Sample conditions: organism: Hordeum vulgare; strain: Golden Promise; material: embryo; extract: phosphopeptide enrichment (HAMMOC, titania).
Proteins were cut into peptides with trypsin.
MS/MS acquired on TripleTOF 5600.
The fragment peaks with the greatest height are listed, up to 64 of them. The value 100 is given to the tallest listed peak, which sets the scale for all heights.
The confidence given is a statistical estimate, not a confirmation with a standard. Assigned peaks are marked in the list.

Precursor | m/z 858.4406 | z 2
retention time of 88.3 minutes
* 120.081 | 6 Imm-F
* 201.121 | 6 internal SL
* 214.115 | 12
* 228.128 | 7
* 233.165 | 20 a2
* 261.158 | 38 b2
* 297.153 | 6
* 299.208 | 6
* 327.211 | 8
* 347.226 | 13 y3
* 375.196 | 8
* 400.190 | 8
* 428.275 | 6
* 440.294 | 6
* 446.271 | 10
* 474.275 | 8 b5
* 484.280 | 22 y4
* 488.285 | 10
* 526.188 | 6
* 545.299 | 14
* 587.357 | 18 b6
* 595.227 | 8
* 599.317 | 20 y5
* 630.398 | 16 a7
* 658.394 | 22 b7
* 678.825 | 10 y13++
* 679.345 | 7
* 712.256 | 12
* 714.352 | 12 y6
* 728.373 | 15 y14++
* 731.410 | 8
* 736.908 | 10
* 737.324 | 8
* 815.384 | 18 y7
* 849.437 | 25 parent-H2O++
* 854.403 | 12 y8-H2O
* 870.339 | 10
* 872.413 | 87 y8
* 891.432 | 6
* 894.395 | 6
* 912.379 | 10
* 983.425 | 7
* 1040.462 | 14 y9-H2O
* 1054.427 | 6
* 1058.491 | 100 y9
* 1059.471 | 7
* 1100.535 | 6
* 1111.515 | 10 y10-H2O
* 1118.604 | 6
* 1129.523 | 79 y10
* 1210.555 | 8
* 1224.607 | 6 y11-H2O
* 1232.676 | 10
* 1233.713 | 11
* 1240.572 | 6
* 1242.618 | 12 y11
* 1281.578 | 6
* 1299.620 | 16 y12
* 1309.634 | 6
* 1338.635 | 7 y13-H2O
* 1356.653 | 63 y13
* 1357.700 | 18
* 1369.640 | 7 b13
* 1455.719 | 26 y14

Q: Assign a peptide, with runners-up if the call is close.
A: {"LFVGGLAWGTDDHSLK": 0.99}

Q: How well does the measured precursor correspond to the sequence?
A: The theoretical value, m/z 858.4412, yields a relative error of -0.7 ppm.

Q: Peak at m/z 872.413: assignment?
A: mz=872.413; ion=y8; description=the last 8 residues (GTDDHSLK), charge 1+